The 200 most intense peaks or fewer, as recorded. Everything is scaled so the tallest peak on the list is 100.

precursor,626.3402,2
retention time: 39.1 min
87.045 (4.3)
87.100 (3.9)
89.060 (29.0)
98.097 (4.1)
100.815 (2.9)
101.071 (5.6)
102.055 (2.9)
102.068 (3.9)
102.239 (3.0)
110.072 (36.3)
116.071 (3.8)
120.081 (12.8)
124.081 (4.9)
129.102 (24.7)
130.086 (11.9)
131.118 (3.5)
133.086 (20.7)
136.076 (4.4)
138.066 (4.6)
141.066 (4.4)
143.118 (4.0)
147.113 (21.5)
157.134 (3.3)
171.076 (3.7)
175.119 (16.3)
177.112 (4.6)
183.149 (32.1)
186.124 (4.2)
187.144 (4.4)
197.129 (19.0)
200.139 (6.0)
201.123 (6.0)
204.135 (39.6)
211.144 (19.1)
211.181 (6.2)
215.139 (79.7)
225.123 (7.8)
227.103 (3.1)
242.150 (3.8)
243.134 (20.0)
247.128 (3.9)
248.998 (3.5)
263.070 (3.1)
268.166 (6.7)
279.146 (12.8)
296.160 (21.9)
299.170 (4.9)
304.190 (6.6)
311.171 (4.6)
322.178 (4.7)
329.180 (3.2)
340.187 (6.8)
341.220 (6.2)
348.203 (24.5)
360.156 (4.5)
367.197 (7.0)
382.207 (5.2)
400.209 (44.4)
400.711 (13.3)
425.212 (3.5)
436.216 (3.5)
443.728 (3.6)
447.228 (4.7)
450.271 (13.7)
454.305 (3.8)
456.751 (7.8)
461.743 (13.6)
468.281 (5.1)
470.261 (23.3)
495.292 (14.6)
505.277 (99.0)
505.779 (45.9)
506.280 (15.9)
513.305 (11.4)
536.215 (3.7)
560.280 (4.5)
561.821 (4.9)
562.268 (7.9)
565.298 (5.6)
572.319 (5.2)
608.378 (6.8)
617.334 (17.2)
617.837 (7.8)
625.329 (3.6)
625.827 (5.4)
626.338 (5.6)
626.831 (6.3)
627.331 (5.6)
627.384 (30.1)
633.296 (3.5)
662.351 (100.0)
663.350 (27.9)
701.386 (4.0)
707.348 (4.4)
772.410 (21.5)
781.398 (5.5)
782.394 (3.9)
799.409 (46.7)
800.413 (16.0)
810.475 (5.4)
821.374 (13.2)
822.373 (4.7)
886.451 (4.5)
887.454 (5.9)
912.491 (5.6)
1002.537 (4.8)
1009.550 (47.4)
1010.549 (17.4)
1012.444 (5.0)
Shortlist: {"ELPIHPDFVGK": 0.99}
Formula: C59H90N14O16; Theoretical neutral mass: 1250.6659 Da; Precursor error: -0.1 ppm; Matched intensity: 64%; Bond coverage: 9 of 10; Protein's organism: Synechocystis sp.; Neutral mass: 1250.666 Da; Residues the ladder does not order: F8-V9
Ions assigned:
102.06 a1
110.07 imm(H)
120.08 imm(F)
129.10 y1-H2O
130.09 y1-NH3
147.11 y1
183.15 internal LP-CO
186.12 y2-H2O
204.14 y2
211.14 internal LP
215.14 a2
225.12 b2-H2O
243.13 b2
322.18 b3-H2O
340.19 b3
348.20 internal PIH
360.16 internal PDF
400.21 y7++
400.71 y7++ iso1
450.27 y4
456.75 y8++
505.28 y9++
505.78 y9++ iso1
506.28 y9++ iso2
560.28 internal PIHPD
561.82 y10++
565.30 y5
572.32 b5-H2O
617.33 precursor-H2O++
617.84 precursor-H2O++ iso1
626.34 precursor++
662.35 y6
663.35 y6 iso1
707.35 internal PIHPDF
781.40 y7-H2O
799.41 y7
800.41 y7 iso1
912.49 y8
1009.55 y9
1010.55 y9 iso1

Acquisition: Species sampled: Synechocystis sp. PCC 6803 substr. GT-I. Experimental condition: strain: PCC 6803 substrain GT-I; material: cells; medium: BG-11; setting: turbidostat photobioreactor, artificial day-night light regime, 7% CO2. The protease used was trypsin. Fragmentation by HCD; spectra measured on Q Exactive HF.